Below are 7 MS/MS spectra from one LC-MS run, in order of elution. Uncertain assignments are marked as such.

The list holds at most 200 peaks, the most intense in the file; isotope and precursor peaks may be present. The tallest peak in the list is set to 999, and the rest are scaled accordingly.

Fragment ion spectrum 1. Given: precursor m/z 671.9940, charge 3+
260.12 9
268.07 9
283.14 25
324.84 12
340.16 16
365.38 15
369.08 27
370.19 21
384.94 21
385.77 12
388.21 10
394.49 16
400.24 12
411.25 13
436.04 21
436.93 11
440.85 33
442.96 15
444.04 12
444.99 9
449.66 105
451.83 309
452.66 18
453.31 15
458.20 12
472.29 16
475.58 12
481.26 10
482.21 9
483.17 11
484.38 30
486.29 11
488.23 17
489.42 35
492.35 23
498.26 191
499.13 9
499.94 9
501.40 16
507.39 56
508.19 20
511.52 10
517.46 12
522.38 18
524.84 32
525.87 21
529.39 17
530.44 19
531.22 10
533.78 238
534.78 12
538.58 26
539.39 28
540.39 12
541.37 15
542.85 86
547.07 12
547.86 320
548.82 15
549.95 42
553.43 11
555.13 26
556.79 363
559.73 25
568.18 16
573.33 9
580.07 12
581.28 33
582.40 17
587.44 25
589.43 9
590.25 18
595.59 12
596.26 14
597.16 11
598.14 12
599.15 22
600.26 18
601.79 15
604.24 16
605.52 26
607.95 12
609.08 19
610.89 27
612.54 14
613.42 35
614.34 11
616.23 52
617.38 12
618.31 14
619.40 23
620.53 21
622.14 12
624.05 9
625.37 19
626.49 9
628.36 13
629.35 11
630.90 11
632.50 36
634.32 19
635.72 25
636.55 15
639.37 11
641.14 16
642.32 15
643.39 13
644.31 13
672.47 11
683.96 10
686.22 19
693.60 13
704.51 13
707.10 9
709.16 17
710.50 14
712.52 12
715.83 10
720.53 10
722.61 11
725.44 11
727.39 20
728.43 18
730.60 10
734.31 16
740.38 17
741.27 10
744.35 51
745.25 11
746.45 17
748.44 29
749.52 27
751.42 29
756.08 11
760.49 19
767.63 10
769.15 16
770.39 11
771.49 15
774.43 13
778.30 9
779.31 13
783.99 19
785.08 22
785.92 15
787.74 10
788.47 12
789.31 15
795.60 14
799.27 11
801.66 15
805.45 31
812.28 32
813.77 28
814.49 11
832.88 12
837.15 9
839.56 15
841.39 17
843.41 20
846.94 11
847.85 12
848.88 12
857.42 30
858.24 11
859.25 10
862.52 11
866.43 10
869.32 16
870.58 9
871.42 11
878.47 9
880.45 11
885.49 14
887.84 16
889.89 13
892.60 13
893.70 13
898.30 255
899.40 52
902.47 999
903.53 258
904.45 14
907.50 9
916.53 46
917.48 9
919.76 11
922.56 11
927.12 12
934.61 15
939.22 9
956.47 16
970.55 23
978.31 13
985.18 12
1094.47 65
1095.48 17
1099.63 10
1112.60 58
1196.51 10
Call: S(+27.99)GQSEDRQPVPGQQMTLK (moderate); else (+27.99)-SGQSEDRQPVPGQQMTLK (very weak)
Positional isomers that this scan does not fully resolve.
Protein's organism: Homo sapiens
Fragment assignments (top candidate): 283.14 is b3-H2O, 449.66 is b8-H2O^2, 451.83 is y8^2, 492.35 is y4, 498.26 is b9-H2O^2, 507.39 is b9^2, 547.86 is b10-H2O^2, 549.95 is y10^2, 556.79 is b10^2, 632.50 is b6, 748.44 is y6, 805.45 is y7, 898.30 is b8-H2O, 902.47 is y8, 903.53 is y8 M+1, 916.53 is b8, 917.48 is b8 M+1, 1112.60 is b10

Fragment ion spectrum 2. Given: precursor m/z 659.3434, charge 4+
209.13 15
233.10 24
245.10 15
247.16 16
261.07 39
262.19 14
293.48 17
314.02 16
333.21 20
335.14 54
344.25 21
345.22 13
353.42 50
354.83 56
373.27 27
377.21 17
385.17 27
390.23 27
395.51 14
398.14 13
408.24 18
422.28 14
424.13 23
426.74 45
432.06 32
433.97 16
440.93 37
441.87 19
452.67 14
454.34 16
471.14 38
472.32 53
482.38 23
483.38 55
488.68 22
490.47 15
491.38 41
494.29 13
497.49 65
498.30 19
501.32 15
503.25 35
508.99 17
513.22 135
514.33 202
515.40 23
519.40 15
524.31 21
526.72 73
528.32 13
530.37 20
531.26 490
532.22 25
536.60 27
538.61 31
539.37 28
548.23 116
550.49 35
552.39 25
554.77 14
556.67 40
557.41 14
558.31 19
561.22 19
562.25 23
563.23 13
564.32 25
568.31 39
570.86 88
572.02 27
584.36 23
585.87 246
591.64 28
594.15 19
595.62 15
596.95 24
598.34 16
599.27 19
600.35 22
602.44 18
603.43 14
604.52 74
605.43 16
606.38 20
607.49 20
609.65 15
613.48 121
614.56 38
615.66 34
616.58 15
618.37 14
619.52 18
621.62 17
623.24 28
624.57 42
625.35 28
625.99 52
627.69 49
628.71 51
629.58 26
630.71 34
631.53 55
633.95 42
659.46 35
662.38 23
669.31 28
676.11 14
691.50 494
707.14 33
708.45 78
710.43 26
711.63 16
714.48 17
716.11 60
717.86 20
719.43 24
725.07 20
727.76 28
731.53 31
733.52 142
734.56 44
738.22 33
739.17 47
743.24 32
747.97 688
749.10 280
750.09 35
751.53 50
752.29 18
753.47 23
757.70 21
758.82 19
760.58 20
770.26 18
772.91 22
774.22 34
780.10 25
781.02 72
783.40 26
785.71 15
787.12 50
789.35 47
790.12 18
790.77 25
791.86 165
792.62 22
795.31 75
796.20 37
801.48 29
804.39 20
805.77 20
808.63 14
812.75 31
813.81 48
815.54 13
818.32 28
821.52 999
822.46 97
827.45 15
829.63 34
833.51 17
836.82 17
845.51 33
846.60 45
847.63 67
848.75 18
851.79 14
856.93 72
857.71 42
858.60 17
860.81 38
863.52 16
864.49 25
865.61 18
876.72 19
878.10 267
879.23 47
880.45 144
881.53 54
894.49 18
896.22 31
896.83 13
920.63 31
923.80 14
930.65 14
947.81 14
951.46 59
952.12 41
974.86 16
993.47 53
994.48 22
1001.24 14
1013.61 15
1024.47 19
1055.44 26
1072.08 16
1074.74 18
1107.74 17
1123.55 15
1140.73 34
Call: FNKPFVFLM(+15.99)IEQ(+0.98)N(+0.98)TKSPLFMGK (strong)
Elemental formula: C124H188N26O33S2
Precursor error: +6.5 ppm
Bond coverage: 7 of 21
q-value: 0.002
Protein's organism: Homo sapiens
Order not fixed by the main ion series: F1-N2, K3-V6, E11-F19, M20-K22
Fragment assignments: 335.14 is y3, 548.23 is y14^3, 570.86 is b9^2, 585.87 is y15^3, 613.48 is b15-H2O^3, 691.50 is y12^2, 733.52 is b6, 734.56 is b6 M+1, 747.97 is y13^2, 791.86 is y20^3, 821.52 is y14^2, 878.10 is y15^2, 880.45 is b7, 881.53 is b7 M+1, 993.47 is b8, 994.48 is b8 M+1

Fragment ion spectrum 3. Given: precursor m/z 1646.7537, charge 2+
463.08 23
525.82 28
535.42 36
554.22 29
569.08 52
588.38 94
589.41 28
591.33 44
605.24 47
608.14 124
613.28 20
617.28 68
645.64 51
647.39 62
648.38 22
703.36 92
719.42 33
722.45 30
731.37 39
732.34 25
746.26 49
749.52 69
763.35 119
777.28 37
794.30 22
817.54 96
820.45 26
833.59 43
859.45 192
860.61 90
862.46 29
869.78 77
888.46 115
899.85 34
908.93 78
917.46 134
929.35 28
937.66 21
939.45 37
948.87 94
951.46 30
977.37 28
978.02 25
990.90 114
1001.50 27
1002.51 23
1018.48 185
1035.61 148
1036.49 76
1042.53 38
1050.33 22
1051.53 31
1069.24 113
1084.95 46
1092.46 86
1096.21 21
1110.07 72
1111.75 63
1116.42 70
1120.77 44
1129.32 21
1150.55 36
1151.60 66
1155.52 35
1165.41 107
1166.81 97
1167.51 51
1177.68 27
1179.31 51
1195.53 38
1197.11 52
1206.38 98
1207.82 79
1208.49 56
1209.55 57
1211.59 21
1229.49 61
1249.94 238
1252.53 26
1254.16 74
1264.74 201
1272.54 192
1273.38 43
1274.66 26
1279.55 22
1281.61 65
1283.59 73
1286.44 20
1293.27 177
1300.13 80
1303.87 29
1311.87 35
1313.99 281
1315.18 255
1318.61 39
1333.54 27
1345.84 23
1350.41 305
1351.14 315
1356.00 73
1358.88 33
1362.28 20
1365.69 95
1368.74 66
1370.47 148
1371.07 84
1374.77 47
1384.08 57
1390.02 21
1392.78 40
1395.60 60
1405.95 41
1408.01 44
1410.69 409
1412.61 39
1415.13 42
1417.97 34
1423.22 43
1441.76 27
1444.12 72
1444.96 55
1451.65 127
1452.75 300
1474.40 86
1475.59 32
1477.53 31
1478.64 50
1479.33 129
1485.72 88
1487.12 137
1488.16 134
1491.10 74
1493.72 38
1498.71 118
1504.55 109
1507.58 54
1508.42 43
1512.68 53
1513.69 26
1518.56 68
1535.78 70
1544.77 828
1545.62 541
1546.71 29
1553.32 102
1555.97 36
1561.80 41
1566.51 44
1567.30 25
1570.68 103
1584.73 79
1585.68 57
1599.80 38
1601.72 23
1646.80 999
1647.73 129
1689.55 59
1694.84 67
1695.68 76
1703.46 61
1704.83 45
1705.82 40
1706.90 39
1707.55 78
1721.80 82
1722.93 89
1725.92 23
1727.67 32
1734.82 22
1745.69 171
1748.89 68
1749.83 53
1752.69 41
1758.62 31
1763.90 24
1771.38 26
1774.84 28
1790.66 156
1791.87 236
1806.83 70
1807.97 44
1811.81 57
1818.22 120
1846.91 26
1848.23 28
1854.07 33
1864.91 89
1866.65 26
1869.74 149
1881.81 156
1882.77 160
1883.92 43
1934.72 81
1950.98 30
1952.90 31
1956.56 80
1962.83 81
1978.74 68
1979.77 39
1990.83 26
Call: FLEPFDIDDHQQVHC(+57.02)PYDQLQIYAN(+0.98)GK selected as M+1 (strong)
Elemental formula: C148H211N37O47S
Bond coverage: 15 of 26
Protein's organism: Homo sapiens
Order not fixed by the main ion series: F1-D6, Q19-L20, Q21-N25, G26-K27
Fragment assignments: 731.37 is b6-H2O, 749.52 is b6, 794.30 is y7, 862.46 is b7, 977.37 is b8, 1018.48 is y9-NH3, 1035.61 is y9, 1036.49 is y9 M+1, 1092.46 is b9, 1150.55 is y10, 1211.59 is b10-H2O, 1229.49 is b10, 1410.69 is y12, 1451.65 is y24^2 or b23^2, 1485.72 is b12, 1544.77 is b25^2, 1570.68 is y13, 1584.73 is b13, 1585.68 is b13 M+1, 1704.83 is b14-NH3, 1705.82 is b14-NH3 M+1, 1721.80 is b14, 1722.93 is b14 M+1, 1806.83 is y15, 1807.97 is y15 M+1, 1864.91 is b15-NH3, 1881.81 is b15, 1882.77 is b15 M+1, 1934.72 is y16, 1978.74 is b16, 1979.77 is b16 M+1

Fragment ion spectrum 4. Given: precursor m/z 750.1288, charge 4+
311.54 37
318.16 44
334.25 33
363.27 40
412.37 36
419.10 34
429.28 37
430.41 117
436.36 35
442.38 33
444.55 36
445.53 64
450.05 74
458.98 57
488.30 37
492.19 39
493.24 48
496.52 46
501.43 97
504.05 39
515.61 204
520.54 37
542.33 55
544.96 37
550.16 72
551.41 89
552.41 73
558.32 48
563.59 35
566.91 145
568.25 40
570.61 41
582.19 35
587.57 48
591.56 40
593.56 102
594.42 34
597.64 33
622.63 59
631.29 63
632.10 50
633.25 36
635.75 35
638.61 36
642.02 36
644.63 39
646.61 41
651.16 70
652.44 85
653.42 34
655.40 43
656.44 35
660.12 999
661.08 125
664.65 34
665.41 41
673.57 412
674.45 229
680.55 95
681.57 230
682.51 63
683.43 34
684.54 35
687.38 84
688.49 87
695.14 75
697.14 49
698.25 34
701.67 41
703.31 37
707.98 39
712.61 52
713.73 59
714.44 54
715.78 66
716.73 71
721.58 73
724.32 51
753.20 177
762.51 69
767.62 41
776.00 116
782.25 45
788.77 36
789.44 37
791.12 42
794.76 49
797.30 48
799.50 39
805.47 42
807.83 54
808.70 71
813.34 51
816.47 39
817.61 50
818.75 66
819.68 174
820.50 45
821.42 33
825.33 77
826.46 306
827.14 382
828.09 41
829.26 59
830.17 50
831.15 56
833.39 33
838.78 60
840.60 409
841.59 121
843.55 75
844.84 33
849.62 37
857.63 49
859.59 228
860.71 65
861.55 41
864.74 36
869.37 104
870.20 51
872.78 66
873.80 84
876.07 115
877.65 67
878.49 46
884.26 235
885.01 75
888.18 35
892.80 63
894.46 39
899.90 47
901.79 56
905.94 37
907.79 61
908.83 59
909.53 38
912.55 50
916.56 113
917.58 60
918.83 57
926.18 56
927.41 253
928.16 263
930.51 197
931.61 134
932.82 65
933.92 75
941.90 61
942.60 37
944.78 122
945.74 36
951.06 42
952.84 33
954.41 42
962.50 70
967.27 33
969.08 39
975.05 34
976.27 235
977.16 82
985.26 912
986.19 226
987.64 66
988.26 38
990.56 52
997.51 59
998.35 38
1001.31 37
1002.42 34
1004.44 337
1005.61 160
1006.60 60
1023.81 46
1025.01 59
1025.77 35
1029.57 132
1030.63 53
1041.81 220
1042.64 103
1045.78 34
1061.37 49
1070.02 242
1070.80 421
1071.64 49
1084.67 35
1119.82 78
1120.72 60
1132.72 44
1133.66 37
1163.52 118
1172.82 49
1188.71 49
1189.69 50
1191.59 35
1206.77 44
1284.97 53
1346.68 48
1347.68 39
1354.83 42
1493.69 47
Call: KHYLMWGLS(+27.99)SDFWGEKPNLSYIIGK (moderate); else KHYLMWGLSS(+27.99)DFWGEKPNLSYIIGK (very weak)
Positional isomers that this scan does not fully resolve.
Protein's organism: Homo sapiens
Fragment assignments (top candidate): 429.28 is b3, 430.41 is y4, 515.61 is b8^2, 542.33 is b4, 566.91 is y10^2, 593.56 is y5, 594.42 is y5 M+1, 660.12 is y12^2, 673.57 is b5, 674.45 is b5 M+1, 680.55 is y6, 753.20 is y13^2, 776.00 is y20^3, 819.68 is y21^3, 826.46 is y14^2, 840.60 is b13^2, 859.59 is b6, 860.71 is b6 M+1, 869.37 is b14^2, 884.26 is y15^2, 916.56 is b7, 917.58 is b7 M+1, 927.41 is y16^2, 976.27 is y17-H2O^2, 985.26 is y17^2, 1004.44 is y9, 1005.61 is y9 M+1, 1029.57 is b8, 1030.63 is b8 M+1, 1041.81 is y18^2, 1070.02 is y19^2, 1132.72 is y10, 1133.66 is y10 M+1, 1163.52 is y20^2, 1346.68 is b11, 1347.68 is b11 M+1

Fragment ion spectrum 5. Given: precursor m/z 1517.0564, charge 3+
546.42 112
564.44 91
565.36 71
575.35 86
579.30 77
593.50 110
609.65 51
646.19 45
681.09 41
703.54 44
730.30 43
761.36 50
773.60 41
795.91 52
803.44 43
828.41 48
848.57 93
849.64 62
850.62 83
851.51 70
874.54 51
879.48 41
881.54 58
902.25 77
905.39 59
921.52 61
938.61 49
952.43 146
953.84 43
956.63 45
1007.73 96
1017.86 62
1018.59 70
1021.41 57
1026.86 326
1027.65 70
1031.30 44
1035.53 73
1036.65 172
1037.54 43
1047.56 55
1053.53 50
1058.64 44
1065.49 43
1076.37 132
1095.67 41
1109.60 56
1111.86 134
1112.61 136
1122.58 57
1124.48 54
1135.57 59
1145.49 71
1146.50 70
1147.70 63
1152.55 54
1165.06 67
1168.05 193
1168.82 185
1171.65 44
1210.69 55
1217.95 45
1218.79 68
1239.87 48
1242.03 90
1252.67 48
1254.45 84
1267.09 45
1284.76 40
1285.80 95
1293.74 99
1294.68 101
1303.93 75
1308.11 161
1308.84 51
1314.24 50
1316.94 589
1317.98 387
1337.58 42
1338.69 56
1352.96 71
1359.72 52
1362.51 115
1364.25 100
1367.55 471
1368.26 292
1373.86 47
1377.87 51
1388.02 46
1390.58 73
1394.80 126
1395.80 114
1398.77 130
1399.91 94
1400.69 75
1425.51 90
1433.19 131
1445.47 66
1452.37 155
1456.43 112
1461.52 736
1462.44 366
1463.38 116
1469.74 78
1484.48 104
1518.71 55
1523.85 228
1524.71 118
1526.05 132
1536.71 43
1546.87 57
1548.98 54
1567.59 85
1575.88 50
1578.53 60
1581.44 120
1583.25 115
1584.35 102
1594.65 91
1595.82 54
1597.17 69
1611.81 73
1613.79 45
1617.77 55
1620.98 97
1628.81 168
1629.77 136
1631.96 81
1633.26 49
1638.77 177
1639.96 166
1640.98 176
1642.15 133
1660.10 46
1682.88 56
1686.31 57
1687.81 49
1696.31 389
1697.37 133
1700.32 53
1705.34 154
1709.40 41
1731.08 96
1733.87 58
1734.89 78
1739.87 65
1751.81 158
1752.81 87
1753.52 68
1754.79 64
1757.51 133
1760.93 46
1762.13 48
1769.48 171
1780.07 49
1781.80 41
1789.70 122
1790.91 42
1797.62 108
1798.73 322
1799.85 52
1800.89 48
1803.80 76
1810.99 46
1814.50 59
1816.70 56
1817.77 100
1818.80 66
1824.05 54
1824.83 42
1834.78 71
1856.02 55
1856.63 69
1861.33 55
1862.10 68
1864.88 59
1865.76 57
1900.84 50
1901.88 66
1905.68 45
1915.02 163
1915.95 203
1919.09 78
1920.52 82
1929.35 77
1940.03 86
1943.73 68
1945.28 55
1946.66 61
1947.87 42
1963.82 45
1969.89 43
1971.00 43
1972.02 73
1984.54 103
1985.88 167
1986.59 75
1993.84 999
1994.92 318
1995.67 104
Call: HLIVTPSGC(+47.98)GEQNMIGMTPTVIAVHYLDETEQWEKFGLEK (moderate)
Fragment assignments: 546.42 is b5-H2O, 564.44 is b5, 575.35 is y5-H2O, 593.50 is y5, 850.62 is y7, 956.63 is b9, 1018.59 is y8-H2O, 1026.86 is y16^2, 1036.65 is y8, 1037.54 is y8 M+1, 1111.86 is y18^2, 1252.67 is b12-H2O, 1293.74 is y10, 1294.68 is y10 M+1, 1316.94 is y22^2, 1367.55 is y23^2, 1394.80 is y11, 1395.80 is y11 M+1, 1456.43 is b27^2, 1461.52 is y25^2, 1523.85 is y12, 1524.71 is y12 M+1, 1583.25 is y27^2, 1611.81 is b15-NH3, 1628.81 is b15 or b30^2, 1638.77 is y13, 1639.96 is y13 M+1, 1733.87 is y14-H2O, 1751.81 is y14, 1752.81 is y14 M+1, 1757.51 is b32^2, 1797.62 is y31^2, 1915.02 is y15, 1915.95 is y15 M+1, 1993.84 is y35^2

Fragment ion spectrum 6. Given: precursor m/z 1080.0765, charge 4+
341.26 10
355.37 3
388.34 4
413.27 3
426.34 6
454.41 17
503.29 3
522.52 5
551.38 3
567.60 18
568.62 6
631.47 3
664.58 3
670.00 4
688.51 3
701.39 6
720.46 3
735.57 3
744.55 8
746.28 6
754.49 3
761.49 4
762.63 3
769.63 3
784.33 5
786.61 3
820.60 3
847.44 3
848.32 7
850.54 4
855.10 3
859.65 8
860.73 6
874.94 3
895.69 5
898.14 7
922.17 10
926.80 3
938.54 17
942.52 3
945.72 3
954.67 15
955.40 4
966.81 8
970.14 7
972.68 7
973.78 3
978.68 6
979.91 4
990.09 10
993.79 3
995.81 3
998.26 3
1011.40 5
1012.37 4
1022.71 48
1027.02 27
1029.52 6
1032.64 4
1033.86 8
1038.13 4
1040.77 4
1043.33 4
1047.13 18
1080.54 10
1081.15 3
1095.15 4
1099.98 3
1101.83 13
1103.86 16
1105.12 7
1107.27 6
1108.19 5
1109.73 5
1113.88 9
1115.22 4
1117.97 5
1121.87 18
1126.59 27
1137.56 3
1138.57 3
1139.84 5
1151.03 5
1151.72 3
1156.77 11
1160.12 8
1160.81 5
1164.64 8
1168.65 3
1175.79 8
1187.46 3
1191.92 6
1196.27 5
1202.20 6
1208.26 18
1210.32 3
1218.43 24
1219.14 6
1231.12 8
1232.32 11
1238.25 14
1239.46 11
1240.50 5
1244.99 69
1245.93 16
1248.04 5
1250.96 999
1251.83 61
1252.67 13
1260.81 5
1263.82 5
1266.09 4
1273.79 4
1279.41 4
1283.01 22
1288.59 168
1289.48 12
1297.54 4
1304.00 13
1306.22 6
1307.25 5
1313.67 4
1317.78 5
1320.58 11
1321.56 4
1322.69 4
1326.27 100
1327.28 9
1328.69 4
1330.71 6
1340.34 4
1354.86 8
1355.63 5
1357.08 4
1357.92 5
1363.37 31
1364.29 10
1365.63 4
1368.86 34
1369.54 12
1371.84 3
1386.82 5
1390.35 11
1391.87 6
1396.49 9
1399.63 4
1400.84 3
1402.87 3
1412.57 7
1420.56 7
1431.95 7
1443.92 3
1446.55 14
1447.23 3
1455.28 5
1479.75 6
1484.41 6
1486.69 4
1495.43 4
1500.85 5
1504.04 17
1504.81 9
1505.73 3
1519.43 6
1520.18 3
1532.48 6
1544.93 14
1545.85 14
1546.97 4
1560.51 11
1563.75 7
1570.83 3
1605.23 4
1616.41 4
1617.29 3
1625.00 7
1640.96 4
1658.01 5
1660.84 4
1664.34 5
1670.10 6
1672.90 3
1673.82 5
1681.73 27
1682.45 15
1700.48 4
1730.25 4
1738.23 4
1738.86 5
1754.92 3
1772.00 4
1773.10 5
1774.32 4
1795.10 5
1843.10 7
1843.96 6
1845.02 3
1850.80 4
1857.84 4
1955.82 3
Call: IVQILPWEQNEQVKN(+0.98)FVASHIANILNSEELDIQDLKK (very weak); else IVQILPWEQN(+0.98)EQVKNFVASHIANILNSEELDIQDLKK (very weak); else IVQILPWEQNEQVKNFVASHIANILN(+0.98)SEELDIQDLKK (very weak); else IVQILPWEQNEQ(+0.98)VKNFVASHIANILNSEELDIQDLKK (very weak)
Positional isomers that this scan does not fully resolve.
Fragment assignments (top candidate): 1027.02 is y27-H2O^3, 1126.59 is y20^2, 1250.96 is y32^3, 1288.59 is y33^3, 1326.27 is y34^3

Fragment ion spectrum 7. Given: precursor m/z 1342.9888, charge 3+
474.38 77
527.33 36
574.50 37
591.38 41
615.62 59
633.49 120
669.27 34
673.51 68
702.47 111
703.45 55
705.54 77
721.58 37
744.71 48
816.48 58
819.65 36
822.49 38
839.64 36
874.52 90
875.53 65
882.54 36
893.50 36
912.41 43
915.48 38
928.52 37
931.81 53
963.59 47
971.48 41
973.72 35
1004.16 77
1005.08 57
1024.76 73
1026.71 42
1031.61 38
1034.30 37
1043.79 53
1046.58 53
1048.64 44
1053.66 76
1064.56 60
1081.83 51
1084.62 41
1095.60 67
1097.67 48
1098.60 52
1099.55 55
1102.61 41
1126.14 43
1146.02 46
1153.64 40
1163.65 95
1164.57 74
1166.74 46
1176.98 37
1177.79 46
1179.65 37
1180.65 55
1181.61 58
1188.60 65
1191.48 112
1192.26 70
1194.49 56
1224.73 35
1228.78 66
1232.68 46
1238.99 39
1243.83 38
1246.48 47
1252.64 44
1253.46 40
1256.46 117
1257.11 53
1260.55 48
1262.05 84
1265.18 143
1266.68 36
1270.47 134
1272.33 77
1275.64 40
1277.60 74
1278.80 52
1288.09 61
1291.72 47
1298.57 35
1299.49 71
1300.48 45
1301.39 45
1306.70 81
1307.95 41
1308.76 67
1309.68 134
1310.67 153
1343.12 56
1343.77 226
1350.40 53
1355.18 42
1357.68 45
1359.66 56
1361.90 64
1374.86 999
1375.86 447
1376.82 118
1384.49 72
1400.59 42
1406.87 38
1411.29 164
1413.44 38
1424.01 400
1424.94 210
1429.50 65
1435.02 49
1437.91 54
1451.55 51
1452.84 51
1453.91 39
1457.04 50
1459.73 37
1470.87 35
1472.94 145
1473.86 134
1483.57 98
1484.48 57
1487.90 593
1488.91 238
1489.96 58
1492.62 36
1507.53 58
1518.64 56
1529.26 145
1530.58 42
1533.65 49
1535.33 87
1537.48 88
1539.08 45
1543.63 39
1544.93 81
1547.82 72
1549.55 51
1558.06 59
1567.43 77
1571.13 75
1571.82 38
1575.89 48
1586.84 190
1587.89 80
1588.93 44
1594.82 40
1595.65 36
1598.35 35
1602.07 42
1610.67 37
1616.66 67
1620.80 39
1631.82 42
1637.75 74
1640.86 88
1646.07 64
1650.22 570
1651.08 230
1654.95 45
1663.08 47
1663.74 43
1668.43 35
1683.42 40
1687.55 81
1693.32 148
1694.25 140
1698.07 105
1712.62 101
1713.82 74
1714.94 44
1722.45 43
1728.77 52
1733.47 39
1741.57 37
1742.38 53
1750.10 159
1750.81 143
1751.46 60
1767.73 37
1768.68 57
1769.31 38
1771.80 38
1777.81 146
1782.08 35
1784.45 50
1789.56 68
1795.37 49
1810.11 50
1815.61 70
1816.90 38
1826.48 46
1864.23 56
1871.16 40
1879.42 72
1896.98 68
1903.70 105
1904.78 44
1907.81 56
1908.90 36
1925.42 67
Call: AYYEN(+0.98)SPQQVFSTEFEVKEYVLPSFEVIVEPTEK (weak); else AYYENSPQ(+0.98)QVFSTEFEVKEYVLPSFEVIVEPTEK (very weak); else AYYENSPQQ(+0.98)VFSTEFEVKEYVLPSFEVIVEPTEK (very weak)
Positional isomers that this scan does not fully resolve.
Protein's organism: Homo sapiens
Fragment assignments (top candidate): 474.38 is y4, 527.33 is b4, 702.47 is y6, 703.45 is y6 M+1, 1163.65 is b10-H2O, 1181.61 is b10, 1256.46 is y21^2, 1265.18 is y32^3, 1306.70 is y22^2, 1310.67 is b11-H2O, 1374.86 is y12, 1424.01 is y24^2, 1487.90 is y13, 1488.91 is y13 M+1, 1537.48 is y26^2, 1586.84 is y14, 1587.89 is y14 M+1, 1650.22 is y28^2, 1693.32 is y29^2, 1750.10 is y15, 1750.81 is y30^2, 1777.81 is b30^2

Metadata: Species of origin: Homo sapiens. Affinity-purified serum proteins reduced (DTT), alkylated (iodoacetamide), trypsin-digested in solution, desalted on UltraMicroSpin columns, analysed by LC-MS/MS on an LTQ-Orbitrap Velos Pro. Enzymatic digestion was performed using trypsin. Fragmentation was carried out by CID, with LTQ Orbitrap Velos as the instrument. Fragment tolerance: 0.5 m/z.